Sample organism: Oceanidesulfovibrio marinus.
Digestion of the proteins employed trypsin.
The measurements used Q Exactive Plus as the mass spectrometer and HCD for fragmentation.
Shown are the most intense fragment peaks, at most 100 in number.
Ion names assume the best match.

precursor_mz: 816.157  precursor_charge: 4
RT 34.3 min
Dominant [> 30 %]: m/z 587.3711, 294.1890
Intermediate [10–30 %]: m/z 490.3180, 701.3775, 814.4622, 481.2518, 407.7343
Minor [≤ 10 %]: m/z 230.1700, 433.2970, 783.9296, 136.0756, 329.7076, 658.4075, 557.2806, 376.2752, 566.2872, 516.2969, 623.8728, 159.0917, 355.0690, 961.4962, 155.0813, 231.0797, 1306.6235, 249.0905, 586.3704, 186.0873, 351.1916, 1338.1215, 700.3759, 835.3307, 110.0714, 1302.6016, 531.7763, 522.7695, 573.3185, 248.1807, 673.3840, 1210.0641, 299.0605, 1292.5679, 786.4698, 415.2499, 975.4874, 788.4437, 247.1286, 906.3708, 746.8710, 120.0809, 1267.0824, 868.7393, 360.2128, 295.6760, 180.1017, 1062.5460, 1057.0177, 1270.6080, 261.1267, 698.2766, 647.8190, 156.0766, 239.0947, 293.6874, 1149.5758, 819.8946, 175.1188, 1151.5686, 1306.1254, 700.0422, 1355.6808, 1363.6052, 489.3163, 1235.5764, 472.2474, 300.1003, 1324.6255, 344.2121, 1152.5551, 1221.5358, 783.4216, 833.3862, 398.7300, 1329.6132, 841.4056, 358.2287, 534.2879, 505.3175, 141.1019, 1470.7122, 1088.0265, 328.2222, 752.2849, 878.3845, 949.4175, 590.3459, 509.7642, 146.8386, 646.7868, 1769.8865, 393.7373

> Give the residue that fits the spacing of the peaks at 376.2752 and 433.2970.
Measured gap 57.0218 versus residue mass 57.0215: a match to glycine (G).

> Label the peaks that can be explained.
110.0714 is imm H | 136.0756 is imm Y | 155.0813 is int(GP) | 159.0917 is imm W | 186.0873 is int(GQ) | 230.1700 is whole tag | 231.0797 is int(M(ox)T-H2O) | 249.0905 is int(M(ox)T) | 261.1267 is int(IM(ox)) | 294.1890 is y4^2 | 329.7076 is y5^2 | 344.2121 is b1 | 376.2752 is y1 | 415.2499 is b2 | 433.2970 is y2 | 490.3180 is y3 | 516.2969 is b3 | 573.3185 is b4 | 587.3711 is y4 | 658.4075 is y5 | 673.3840 is a5 | 701.3775 is b5 | 746.8710 is y13^2 | 786.4698 is a6 | 814.4622 is b6 | 961.4962 is b7 | 975.4874 is y17^2 | 1057.0177 is y18^2 | 1062.5460 is b8 | 1088.0265 is b18^2 | 1149.5758 is b9 | 1152.5551 is b19^2 | 1210.0641 is b20^2 | 1267.0824 is b21^2 | 1302.6016 is b22^2 | 1329.6132 is b23-NH3^2 | 1338.1215 is b23^2 | 1355.6808 is y12 | 1470.7122 is b12 | 1769.8865 is b14

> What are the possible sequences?
(tmt)-NATGQIM(ox)TSYGTWIHGPNEDNAAPGGK(tmt)
Reliability: 0.99
Close rivals: -

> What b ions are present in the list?
b1, b2, b3, b4, b5, b6, b7, b8, b9, b12, b14, b18, b19, b20, b21, b22 and b23.

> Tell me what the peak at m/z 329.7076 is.
The ion observed at m/z 329.7076 is y5^2. It represents the last 5 residues (APGGK), charge 2+.